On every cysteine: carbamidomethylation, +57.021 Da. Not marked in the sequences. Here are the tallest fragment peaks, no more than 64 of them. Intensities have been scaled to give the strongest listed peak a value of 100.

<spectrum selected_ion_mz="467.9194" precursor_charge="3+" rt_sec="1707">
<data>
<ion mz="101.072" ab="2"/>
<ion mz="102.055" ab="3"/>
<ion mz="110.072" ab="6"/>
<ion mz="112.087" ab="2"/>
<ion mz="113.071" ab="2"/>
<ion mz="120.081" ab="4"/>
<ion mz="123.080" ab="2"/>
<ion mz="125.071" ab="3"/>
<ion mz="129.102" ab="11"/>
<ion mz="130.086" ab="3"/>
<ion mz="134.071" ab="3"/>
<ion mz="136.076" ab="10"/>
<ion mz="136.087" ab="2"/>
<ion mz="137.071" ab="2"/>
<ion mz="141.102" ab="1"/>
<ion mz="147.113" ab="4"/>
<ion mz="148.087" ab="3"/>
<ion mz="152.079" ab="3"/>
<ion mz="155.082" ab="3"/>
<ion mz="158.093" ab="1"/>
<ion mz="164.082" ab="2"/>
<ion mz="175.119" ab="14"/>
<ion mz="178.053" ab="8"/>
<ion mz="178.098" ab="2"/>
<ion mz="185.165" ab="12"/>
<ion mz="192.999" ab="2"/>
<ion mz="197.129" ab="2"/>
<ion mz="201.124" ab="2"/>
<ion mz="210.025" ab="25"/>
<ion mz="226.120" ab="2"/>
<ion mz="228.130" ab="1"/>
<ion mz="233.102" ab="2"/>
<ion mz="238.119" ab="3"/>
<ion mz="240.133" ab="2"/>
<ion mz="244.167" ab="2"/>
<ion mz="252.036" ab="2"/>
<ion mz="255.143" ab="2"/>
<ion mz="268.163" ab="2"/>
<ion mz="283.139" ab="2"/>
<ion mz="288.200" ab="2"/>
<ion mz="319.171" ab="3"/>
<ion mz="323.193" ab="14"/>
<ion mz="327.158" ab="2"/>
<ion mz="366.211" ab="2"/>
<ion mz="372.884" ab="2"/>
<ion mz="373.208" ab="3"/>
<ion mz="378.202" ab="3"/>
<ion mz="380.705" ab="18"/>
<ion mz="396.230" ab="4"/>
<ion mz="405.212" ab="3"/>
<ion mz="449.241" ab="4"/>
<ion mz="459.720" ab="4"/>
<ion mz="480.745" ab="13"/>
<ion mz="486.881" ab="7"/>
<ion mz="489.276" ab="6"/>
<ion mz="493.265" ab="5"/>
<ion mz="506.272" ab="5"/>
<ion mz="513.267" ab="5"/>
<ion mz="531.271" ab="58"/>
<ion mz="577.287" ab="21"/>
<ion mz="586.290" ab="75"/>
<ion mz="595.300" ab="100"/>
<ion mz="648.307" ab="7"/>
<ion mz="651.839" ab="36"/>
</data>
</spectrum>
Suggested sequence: VLQTAEDRGLGSR
Assignment confidence: confident
Modifications: none
Calculated monoisotopic mass: 1400.7372 Da
Share of listed intensity explained: 64%
Bonds covered: 9 of 12
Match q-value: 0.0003
Source protein: glycerol-3-phosphate dehydrogenase (CHLRE_13g577450v5, A0A2K3D061)
Residues: 589-601
Matched peaks: 595.300 y11^2, 586.290 y11-18^2, 531.271 y10^2, 651.839 y12^2, 380.705 y7^2, 175.119 y1, 323.193 y6^2, 480.745 y9^2, 185.165 a2, 489.276 y5, 319.171 y3, 102.055 Imm-E, 101.072 Imm-Q, 112.087 Imm-R-17, 158.093 y1-17

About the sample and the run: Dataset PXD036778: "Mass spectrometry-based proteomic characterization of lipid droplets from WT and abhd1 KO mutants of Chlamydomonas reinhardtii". The sample was sourced from Chlamydomonas reinhardtii. The peptides come from proteins digested with trypsin. The peptides were measured on Q Exactive HF.